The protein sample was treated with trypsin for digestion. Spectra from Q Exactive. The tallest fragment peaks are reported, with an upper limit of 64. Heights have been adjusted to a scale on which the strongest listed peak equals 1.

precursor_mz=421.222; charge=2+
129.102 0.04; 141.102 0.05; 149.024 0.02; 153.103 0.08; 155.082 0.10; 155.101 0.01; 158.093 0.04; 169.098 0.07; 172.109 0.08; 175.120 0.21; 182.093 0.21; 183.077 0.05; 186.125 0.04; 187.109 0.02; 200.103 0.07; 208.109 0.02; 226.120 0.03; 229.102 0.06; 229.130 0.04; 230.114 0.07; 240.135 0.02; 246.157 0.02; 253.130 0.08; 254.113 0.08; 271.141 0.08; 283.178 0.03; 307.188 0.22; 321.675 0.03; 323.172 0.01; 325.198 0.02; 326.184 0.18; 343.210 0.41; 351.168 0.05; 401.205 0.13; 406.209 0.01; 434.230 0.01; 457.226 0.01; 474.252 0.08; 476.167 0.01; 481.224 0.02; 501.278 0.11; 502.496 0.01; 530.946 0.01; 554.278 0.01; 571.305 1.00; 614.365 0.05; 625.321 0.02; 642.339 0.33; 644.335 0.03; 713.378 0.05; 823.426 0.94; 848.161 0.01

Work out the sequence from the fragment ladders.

Precursor m/z = 421.222, charge = 2+, neutral mass = 840.429 Da.

From a start of water plus a proton (19.018), the y ions read from the C-terminal end:
y1 175.120: +156.102 = R
y2 246.157: +71.037 = A
y3 343.210: +97.053 = P
y4 474.252: +131.042 = M
y5 571.305: +97.053 = P
y6 642.339: +71.034 = A
y7 713.378: +71.039 = A
From the final y ion to the whole peptide (MH+): 128.06 = Q

Start at 1.007 (a proton) and follow the b series from the N-terminus:
b2 200.103: +199.096 = a gap that fits A + Q (order open)
b3 271.141: +71.038 = A

QAAPMPAR is the matched peptide, and its calculated mass is 840.428 Da.

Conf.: 0.99
Ions assigned: y1+ at 175.120; y2+ at 246.157; y3+ at 343.210; y4+ at 474.252; y5+ at 571.305; y6+ at 642.339; y6++ at 321.675; y7+ at 713.378; b2+ at 200.103; b3+ at 271.141; y1-NH3+ at 158.093; y2-NH3+ at 229.130; y3-H2O+ at 325.198; y3-NH3+ at 326.184; y4-NH3+ at 457.226; y5-NH3+ at 554.278; y6-NH3+ at 625.321; b2-H2O+ at 182.093; b2-NH3+ at 183.077; b3-H2O+ at 253.130; b3-NH3+ at 254.113; b4-NH3+ at 351.168; b5-H2O+ at 481.224; a2+ at 172.109; internal-AP-CO at 141.102; internal-AP at 169.098; internal-PM at 229.102; internal-AAP at 240.135